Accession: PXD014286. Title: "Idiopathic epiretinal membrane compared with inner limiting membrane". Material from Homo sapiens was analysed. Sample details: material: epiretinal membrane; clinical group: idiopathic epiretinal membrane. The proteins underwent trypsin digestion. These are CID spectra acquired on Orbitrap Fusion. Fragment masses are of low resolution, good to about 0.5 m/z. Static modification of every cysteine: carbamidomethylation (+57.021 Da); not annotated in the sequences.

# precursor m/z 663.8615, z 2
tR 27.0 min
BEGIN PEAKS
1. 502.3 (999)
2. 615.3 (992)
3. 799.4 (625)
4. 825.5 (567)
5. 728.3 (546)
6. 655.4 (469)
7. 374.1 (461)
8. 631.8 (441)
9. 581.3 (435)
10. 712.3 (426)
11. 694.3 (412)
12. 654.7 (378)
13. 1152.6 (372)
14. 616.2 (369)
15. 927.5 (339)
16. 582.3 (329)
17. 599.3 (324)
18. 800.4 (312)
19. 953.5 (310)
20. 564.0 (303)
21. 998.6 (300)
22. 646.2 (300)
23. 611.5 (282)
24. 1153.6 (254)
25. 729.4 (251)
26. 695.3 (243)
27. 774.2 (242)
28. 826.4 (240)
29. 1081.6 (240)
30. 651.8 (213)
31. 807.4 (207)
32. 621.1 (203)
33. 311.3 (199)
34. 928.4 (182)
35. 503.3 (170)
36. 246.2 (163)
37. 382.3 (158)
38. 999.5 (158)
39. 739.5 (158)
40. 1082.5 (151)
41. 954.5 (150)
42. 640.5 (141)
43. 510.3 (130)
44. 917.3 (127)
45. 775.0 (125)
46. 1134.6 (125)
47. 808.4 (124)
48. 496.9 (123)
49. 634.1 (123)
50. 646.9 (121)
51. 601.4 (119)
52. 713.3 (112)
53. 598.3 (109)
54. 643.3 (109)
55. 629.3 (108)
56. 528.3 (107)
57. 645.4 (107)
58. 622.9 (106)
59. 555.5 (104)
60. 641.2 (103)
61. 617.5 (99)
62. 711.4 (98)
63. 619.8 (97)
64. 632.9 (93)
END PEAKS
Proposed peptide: EAQAQAILQQAR
Chance of being right: 99%
Calculated mass: 1325.7052 Da; Error: +2.5 ppm; Share of listed intensity explained: 69%; Observed mass: 1325.708 Da; Stretches of unproven order: E1-A2
Annotation: {"y(2)": 246.2, "y(3)": 374.1, "y(4)": 502.3, "y(5)": 615.3, "y(6)": 728.3, "y(7)": 799.4, "y(8)": 927.5, "y(9)": 998.6, "y(10)(2+)": 564.0, "b(5)": 528.3, "b(6)": 599.3, "b(7)": 712.3, "b(8)": 825.5, "b(9)": 953.5, "b(10)": 1081.6, "b(11)": 1152.6, "y(5)-17": 598.3, "y(6)-17": 711.4, "b(5)-18": 510.3, "b(6)-18": 581.3, "b(7)-18": 694.3, "b(8)-18": 807.4, "b(11)-18": 1134.6, "precursor-18(2+)": 654.7, "y(4) 13C": 503.3, "y(5) 13C": 616.2, "b(7) 13C": 713.3, "y(6) 13C": 729.4, "y(7) 13C": 800.4, "b(8) 13C": 826.4, "y(8) 13C": 928.4, "b(9) 13C": 954.5, "y(9) 13C": 999.5, "b(10) 13C": 1082.5, "b(11) 13C": 1153.6}